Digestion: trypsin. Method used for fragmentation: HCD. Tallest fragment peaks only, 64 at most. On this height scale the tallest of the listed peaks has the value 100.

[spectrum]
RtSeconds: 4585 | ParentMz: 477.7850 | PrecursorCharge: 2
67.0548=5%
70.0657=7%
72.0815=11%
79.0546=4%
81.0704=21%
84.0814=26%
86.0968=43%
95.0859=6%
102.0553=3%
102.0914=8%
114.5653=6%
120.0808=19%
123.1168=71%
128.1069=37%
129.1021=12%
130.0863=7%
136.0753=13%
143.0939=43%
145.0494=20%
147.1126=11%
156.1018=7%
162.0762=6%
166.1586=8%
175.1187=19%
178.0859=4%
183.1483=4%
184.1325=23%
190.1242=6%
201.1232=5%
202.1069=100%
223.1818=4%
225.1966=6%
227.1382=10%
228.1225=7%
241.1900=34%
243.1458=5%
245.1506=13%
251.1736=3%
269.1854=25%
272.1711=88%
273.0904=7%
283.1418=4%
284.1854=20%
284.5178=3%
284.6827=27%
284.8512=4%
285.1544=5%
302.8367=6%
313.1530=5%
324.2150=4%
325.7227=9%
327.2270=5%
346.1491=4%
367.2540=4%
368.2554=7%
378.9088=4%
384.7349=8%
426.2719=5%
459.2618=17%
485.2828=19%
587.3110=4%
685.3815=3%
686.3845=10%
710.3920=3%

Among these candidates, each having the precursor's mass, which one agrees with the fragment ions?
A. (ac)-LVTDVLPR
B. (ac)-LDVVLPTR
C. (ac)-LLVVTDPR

C ((ac)-LLVVTDPR). Matches among the b and y ions: 3 for A, 2 for B and 7 for C.

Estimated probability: 90%
Ions assigned:
immonium P 70.0657
immonium V 72.0815
immonium L/I 86.0968
a1+ 128.1069
b1+ 156.1018
y1+ 175.1187
a2+ 241.1900
b2-H2O+ 251.1736
b2+ 269.1854
y2+ 272.1711
y5-H2O++ 285.1544
b3+ 368.2554
y5+ 587.3110
y6+ 686.3845